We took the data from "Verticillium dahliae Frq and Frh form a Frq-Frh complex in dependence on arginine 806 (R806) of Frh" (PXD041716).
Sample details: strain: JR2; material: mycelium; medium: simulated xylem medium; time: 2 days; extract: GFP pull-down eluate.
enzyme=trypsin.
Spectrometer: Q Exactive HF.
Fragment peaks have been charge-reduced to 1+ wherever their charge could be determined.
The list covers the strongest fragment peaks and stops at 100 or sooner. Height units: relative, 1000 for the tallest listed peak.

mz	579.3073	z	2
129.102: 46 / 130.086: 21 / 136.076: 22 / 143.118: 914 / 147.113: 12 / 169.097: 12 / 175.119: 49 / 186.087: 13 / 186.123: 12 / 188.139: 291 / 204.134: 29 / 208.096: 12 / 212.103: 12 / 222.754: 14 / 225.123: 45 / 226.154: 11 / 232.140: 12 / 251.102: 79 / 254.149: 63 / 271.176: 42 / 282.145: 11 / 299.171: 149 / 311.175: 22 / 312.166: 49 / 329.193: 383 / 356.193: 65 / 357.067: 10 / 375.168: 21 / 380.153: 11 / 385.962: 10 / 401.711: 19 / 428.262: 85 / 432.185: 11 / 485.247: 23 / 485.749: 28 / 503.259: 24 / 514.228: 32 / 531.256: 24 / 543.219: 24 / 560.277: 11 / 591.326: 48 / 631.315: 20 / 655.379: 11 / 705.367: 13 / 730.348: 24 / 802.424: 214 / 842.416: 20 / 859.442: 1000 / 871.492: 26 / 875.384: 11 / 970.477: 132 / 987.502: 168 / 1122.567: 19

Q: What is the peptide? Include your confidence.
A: (cam)-IQGPNYVPGR (prob. 85%)

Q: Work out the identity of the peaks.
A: 136.076 = immonium Y, 143.118 = a1, 175.119 = y1, 186.087 = int QG, 212.103 = int PN, 232.140 = y2, 254.149 = int VPG, 271.176 = a2, 282.145 = b2-NH3, 299.171 = b2, 312.166 = y3-NH3, 329.193 = y3, 356.193 = b3, 375.168 = int PNY, 401.711 = y7²⁺, 428.262 = y4, 432.185 = int GPNY, 591.326 = y5, 705.367 = y6, 730.348 = b6, 802.424 = y7, 842.416 = y8-NH3, 859.442 = y8, 970.477 = y9-NH3, 987.502 = y9

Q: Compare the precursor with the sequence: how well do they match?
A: The theoretical m/z is 579.3067, which gives an error of +1.0 ppm.

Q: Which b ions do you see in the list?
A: b2, b3 and b6.